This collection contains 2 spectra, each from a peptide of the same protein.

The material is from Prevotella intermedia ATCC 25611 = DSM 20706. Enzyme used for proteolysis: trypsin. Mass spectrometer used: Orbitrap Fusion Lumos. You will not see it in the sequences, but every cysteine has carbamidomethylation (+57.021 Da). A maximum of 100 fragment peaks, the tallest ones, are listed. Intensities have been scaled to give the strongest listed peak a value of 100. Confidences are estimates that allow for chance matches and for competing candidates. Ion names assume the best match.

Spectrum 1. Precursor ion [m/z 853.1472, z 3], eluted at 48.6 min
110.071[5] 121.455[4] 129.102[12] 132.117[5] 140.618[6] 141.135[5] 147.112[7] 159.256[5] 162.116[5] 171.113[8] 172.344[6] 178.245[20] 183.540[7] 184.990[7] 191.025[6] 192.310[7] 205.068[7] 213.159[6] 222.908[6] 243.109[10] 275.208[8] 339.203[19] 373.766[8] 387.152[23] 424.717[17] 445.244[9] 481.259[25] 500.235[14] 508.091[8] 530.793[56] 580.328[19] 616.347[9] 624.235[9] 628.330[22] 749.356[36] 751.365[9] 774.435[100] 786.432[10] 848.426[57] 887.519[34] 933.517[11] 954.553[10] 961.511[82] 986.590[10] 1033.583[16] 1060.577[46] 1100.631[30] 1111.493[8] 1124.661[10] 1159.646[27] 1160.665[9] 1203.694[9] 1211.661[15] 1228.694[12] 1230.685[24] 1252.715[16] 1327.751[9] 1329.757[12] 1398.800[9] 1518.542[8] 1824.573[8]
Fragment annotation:
| m/z | ion |
|---|---|
| 774.435 | y7 |
| 961.511 | b9 |
| 848.426 | b8 |
| 530.793 | b10²⁺ |
| 1060.577 | b10 |
| 749.356 | b7 |
| 887.519 | y8 |
| 1100.631 | y10 |
| 1159.646 | b11 |
| 481.259 | b9²⁺ |
| 1230.685 | b12 |
| 387.152 | internal-PSSD |
| 628.330 | internal-PSSDIK |
| 580.328 | b11²⁺ |
| 424.717 | b8²⁺ |
| 1211.661 | y11-NH3 |
| 500.235 | internal-PSSDI |
| 129.102 | y1-H2O |
| 1228.694 | y11 |
| 1329.757 | b13 |
| 933.517 | a9 |
| 786.432 | b15²⁺ |
| 986.590 | y9 |
| 243.109 | internal-QN |
| 1398.800 | y13 |
| 1327.751 | y12 |
| 275.208 | y2 |
| 171.113 | internal-VA |
| 147.112 | y1 |
| 213.159 | internal-VI |
Proposed peptide: RYASVGDVIVVAVQNVIPSSDIKK, probability 99%

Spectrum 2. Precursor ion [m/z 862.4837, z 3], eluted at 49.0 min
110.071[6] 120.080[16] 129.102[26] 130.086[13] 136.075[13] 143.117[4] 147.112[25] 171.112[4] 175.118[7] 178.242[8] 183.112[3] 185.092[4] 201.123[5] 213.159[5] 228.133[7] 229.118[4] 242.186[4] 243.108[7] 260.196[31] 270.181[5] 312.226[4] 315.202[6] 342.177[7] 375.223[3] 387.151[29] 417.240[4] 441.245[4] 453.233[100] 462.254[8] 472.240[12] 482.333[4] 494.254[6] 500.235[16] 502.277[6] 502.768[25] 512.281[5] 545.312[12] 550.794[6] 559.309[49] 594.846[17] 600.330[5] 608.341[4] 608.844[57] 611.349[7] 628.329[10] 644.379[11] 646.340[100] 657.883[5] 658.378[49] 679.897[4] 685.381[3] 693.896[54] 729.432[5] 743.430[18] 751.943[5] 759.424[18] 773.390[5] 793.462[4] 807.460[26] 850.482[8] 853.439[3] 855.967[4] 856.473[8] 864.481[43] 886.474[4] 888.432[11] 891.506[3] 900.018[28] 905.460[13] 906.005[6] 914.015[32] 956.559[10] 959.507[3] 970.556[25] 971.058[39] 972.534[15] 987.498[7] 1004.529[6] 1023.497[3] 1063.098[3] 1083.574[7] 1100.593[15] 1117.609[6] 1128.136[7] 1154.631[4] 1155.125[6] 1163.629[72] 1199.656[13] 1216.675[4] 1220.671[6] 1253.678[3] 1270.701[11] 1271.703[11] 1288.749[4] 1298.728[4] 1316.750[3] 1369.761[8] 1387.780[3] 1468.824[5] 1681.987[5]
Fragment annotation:
| m/z | ion |
|---|---|
| 453.233 | b8²⁺ |
| 646.340 | y6 |
| 1163.629 | b22²⁺ |
| 608.844 | b11²⁺ |
| 693.896 | b13²⁺ |
| 559.309 | b10²⁺ |
| 658.378 | b12²⁺ |
| 864.481 | b16²⁺ |
| 971.058 | b18²⁺ isotope |
| 914.015 | b17²⁺ |
| 260.196 | y2 |
| 387.151 | internal-PSSD |
| 807.460 | b15²⁺ |
| 129.102 | y1-H2O |
| 147.112 | y1 |
| 502.768 | b9²⁺ |
| 970.556 | b18²⁺ |
| 759.424 | y7 |
| 743.430 | b14²⁺ |
| 500.235 | internal-PSSDI |
| 972.534 | y9 |
| 1100.593 | y10 |
| 136.075 | imm Y |
| 1199.656 | y11 |
| 905.460 | b8 |
| 130.086 | y1-NH3 |
| 888.432 | b8-NH3 |
| 1271.703 | y12 isotope |
| 1270.701 | y12 |
| 628.329 | y6-H2O |
| 462.254 | y4 |
| 856.473 | prec-H2O³⁺ |
| 1369.761 | y13 |
| 987.498 | b9-NH3 |
| 342.177 | internal-VQN |
| 1083.574 | y10-NH3 |
| 228.133 | internal-VQ |
| 243.108 | internal-QN |
| 1155.125 | b22-NH3²⁺ |
| 494.254 | b9-NH3²⁺ |
| 550.794 | y10²⁺ |
| 1117.609 | b10 |
| 1004.529 | b9 |
| 201.123 | internal-DI-CO |
| 1468.824 | y14 |
| 270.181 | internal-VVA |
| 600.330 | y11²⁺ |
| 213.159 | internal-VI |
| 185.092 | internal-PS |
| 242.186 | y2-H2O |
| 143.117 | internal-VA-CO |
| 855.967 | b16-NH3²⁺ |
| 1298.728 | b12-NH3 |
| 441.245 | internal-VQNV |
| 1216.675 | b11 |
| 229.118 | internal-DI |
| 1154.631 | b22-H2O²⁺ |
| 312.226 | internal-VIV |
| 171.112 | internal-VA |
| 685.381 | y13²⁺ |
| 375.223 | y3 |
| 1253.678 | y12-NH3 |
Proposed peptide: RRYASVGDVIVVAVQNVIPSSDIK, probability 99%

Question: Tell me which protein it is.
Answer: Large ribosomal subunit protein uL14 (rplN, A0A0H5B628).

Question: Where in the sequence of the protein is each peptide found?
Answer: RRYASVGDVIVVAVQNVIPSSDIK (30-53), RYASVGDVIVVAVQNVIPSSDIKK (31-54).

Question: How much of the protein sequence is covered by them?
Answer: 25 of 121 amino acid residues (21%).